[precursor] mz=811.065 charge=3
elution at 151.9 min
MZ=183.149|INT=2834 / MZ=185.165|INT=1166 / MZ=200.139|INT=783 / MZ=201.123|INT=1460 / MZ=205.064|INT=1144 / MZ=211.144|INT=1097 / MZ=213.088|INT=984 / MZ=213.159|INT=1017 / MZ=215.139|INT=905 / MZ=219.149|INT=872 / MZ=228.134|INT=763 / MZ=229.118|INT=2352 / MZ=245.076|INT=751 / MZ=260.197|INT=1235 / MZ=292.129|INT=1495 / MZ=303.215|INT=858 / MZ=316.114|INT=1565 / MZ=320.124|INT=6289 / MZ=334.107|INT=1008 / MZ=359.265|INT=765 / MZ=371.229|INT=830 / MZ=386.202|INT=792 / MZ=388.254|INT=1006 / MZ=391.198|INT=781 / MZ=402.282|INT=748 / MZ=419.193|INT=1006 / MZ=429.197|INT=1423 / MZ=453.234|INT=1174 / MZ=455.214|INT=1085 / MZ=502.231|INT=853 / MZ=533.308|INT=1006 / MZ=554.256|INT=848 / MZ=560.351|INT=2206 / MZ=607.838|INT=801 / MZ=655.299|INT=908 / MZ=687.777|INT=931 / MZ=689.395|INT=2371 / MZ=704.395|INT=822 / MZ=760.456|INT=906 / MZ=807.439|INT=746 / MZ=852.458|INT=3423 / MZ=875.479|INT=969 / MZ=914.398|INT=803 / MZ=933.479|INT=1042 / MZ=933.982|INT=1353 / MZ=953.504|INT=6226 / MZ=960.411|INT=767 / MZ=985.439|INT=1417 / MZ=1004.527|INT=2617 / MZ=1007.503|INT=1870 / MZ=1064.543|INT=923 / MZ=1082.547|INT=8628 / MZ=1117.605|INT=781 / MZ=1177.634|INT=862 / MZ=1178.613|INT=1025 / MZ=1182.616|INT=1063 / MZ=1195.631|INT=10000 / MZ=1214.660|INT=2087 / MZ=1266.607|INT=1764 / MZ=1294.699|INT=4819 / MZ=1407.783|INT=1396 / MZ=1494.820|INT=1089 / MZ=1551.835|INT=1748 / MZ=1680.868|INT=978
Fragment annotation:
mz,ion
185.17,internal LV-CO
201.12,internal SL
205.06,internal M(ox)G
213.16,internal LV
292.13,a3+
303.22,y2+
320.12,b3+
334.11,internal M(ox)GE
391.20,a4+
402.28,y3+
419.19,b4+
502.23,b5-CH4SO+
560.35,y5+
689.40,y6+
704.40,y12++
852.46,y7+
933.48,y18++
933.98,y18++ M+1
953.50,y8+
960.41,b11-CH4SO+
1064.54,y9-H2O+
1082.55,y9+
1178.61,y10-NH3+
1195.63,y10+
1294.70,y11+
1407.78,y12+
1494.82,y13+
1551.84,y14+
Candidates:
- DGFVM(ox)GEGAGSLVIETYESAVKR	0.99
Molecular formula: C105H167N27O37S
Monoisotopic mass: 2430.1737 Da
Explained intensity: 61%
From protein: 3-oxoacyl-[acyl-carrier-protein] synthase 2 (fabF, Q8KAN8)
Organism: Chlorobaculum tepidum
Order taken from the database: D1-F3, G6-A9, S19-A20, K22-R23

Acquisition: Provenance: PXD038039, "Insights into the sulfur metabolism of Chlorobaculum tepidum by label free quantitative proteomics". The analysed material came from Chlorobaculum tepidum TLS. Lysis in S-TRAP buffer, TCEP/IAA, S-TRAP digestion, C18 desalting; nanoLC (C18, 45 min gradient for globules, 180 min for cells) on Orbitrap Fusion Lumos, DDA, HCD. The sample: material: whole cell lysate; time: 20 hours post incubation. Cleaved with trypsin. The fragments were produced by HCD.